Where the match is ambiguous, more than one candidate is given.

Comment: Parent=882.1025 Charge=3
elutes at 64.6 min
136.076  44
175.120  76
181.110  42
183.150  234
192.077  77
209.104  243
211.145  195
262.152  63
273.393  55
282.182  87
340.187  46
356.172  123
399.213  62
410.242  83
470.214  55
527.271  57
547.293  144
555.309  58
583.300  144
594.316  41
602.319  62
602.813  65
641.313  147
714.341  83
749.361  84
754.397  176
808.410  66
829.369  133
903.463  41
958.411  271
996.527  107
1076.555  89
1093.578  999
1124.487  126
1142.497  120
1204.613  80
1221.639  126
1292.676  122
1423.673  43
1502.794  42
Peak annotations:
ion	m/z
y1 +R	175.120
y2 +S	262.152
y3 +H	399.213
y4 +Q	527.271
y5 +N	641.313
y6 +L	754.397
y8 +LE	996.527
y9 +P	1093.578
y9^2	547.293
y10 +Q	1221.639
y11 +A	1292.676
b2 +AH	209.104
b3 +F	356.172
b5 +GG	470.214
b6 +I	583.300
b7 +M	714.341
b8 +D	829.369
b9 +E	958.411
b11 +PS	1142.497
b14 +PLA	1423.673
y9-17	1076.555
y10-17	1204.613
y10-18^2	602.319
y10-17^2	602.813
b11-18	1124.487
a2	181.110
a6	555.309
int PL-28	183.150
int PL	211.145
int PLA	282.182
int PLE	340.187
int PLAQ	410.242
Rank 1: AHFGGIMDEPSPLAQPLELNQHSR
Chance of being right: 99%
Modifications: none | Intensity explained: 91% | Bond coverage: 18 of 23 | From protein: Isoform 4 of Acetyl-CoA carboxylase 1 (ACACA, Q13085-4) | Precursor neutral mass: 2643.286 Da | Order not shown by the fragments: A1-H2, P10-S11, P12-L13, L17-E18

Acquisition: Sample species: Homo sapiens. Sample conditions: strain: HEK293T; material: cells; genotype: SFB tag knock-in at endogenous RIF1 N-terminus; treatment: bait: SFB-RIF1; extract: soluble fraction, tandem affinity purification. Digestion protease: trypsin. Spectra were acquired by HCD fragmentation; the instrument was Q Exactive HF.